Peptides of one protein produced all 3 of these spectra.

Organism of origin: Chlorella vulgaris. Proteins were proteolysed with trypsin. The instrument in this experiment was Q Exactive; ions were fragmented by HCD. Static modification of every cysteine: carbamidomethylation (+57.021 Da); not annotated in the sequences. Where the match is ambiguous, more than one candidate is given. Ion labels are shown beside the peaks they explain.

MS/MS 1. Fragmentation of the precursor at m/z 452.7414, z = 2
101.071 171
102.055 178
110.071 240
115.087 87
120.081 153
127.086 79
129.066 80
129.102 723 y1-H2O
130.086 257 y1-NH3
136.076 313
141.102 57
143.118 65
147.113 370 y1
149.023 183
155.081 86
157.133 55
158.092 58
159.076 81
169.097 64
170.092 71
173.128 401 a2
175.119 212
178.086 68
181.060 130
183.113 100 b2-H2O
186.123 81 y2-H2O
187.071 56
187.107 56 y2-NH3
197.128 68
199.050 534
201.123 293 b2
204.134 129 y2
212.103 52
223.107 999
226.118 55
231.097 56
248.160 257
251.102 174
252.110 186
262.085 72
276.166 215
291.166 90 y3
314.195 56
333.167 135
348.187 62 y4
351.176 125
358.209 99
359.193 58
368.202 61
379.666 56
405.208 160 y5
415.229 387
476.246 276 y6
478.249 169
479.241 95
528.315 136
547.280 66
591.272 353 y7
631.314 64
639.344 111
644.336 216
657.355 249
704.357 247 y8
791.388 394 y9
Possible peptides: {"ISIDAGGSGK": 0.99}

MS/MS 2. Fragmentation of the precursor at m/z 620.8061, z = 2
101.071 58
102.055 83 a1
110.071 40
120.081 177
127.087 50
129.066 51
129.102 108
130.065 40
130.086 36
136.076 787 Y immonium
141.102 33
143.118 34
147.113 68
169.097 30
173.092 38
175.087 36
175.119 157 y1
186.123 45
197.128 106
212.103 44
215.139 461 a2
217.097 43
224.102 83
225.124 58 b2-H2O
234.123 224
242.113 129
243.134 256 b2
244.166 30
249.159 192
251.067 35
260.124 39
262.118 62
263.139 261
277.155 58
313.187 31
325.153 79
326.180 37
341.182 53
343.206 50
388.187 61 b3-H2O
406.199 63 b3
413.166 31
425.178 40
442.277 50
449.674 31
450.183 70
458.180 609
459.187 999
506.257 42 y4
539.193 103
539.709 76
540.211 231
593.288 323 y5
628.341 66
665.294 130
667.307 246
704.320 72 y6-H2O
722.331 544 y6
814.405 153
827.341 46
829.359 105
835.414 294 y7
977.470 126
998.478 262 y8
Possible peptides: {"ELYIESTTER": 0.99}
Likely also present: NFYGEGEVPAR (2+), giving b2 262.118, y3 343.206, y4 442.277, y6 628.341, y8 814.405, y9 977.470

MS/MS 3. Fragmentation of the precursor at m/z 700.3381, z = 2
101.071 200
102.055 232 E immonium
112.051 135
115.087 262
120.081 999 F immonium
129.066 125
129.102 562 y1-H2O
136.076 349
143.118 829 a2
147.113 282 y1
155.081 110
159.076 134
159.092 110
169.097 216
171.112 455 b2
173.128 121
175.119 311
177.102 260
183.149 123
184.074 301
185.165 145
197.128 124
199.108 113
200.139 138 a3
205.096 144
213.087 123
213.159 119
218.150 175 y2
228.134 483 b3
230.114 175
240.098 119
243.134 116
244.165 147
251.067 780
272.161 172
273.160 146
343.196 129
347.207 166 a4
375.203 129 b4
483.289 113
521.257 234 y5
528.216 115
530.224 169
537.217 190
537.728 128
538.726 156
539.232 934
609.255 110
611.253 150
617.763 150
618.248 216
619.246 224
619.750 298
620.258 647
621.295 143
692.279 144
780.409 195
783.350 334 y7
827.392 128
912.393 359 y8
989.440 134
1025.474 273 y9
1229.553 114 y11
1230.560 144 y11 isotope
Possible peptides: {"GIGFIEFDSTDAK": 0.99}

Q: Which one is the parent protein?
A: RRM domain-containing protein (D9Q98_001302, A0A9D4TZV7).

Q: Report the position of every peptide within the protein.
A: ELYIESTTER (317-326), GIGFIEFDSTDAK (388-400), ISIDAGGSGK (493-502).

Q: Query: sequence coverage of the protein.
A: covered=33; length=508 residues; coverage=6%